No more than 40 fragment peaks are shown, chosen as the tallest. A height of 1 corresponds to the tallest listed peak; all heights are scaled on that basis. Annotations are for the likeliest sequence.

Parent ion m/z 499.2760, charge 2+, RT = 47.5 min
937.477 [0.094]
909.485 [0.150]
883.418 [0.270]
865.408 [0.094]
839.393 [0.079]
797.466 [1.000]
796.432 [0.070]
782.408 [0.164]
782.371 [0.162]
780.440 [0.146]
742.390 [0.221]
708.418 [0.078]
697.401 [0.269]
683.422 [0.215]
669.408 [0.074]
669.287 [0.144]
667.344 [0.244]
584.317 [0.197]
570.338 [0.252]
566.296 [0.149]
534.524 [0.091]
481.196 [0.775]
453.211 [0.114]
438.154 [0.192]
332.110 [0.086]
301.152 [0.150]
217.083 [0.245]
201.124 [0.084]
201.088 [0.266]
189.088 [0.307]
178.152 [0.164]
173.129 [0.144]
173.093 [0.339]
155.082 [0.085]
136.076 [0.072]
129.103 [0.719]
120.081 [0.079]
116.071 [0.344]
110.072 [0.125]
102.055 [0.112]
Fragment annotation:
301.152: y3 +PNA
570.338: y5 +RL
683.422: y6 +I
797.466: y7 +N
201.088: b2 +AE
584.317: b5 +NIR
697.401: b6 +L
780.440: y7-17
909.485: y8-17
173.093: a2
669.408: a6
102.055: immonium E
Best hit: AENIRLPNA
Estimated probability: 99%
Modified residues: none
Chemical formula: C42H72N14O14
Monoisotopic mass: 996.5352 Da
Precursor error: +2.2 ppm
Intensity explained: 37%
Cleavages seen: 5 of 8
Protein match: Integrin alpha-6 (ITGA6, P23229)
Species: Homo sapiens
Observed mass: 996.537 Da
Stretches of unproven order: A1-E2, P7-A9
Likely interfering peptide: SEDISHITP (2+, m/z 499.74): y1 116.071, b2 217.083, b3 332.110, b6 669.287, b7 782.371, y7 782.408, b8 883.418

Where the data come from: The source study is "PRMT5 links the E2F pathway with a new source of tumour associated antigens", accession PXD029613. This one is from Homo sapiens. Experimental condition: strain: HCT116; material: colon cancer cells. Which protease was used? None; the peptides were measured undigested. Acquisition was done on Orbitrap Fusion Lumos.